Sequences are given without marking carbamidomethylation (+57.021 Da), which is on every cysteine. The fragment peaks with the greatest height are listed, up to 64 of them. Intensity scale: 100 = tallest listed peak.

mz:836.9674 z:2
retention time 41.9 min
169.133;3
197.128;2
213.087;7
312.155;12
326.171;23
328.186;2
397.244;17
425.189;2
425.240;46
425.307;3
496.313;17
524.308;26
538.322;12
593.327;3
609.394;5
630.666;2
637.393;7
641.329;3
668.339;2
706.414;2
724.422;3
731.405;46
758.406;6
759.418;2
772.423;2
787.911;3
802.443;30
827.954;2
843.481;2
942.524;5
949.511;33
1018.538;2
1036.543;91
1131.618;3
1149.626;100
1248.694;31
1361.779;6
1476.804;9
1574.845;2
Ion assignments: 731.405 y7, 802.443 y8 +A, 949.511 y9 +F, 1036.543 y10 +S, 1149.626 y11 +I, 1248.694 y12 +V, 1361.779 y13 +L, 1476.804 y14 +D, 197.128 b2 +VP, 312.155 b3 +D, 425.240 b4 +L, 524.308 b5 +V, 637.393 b6 +I, 724.422 b7 +S, 942.524 b9 +FA, 1018.538 y10-H2O, 1131.618 y11-H2O, 706.414 b7-H2O, 169.133 a2, 397.244 a4, 496.313 a5, 609.394 a6, 827.954 prec-H2O++, 213.087 internal-PD, 326.171 internal-PDL, 328.186 internal-DLV, 538.322 internal-PDLVI
Candidate sequences:
1. VPDLVISFAPASVTTR (confident, 99%)
Molecular formula: C76H125N19O23
Monoisotopic mass: 1671.9196 Da
Precursor mass error: +0.4 ppm
Cleavages seen: 8 of 15
Protein: Leucine-binding protein domain-containing protein (FEAC_01550, A0A0D8FY18)
Position in protein: 220-235
Observed mass: 1671.920 Da
Stretches of unproven order: V1-P2, P10-R16

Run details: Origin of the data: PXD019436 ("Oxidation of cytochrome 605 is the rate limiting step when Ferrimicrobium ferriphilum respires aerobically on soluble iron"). Species of origin: Ferrimicrobium acidiphilum DSM 19497. Sample details: strain: DSM 19497; material: cells. Digestion protease: trypsin. Instrument: Orbitrap Fusion; fragmentation: HCD.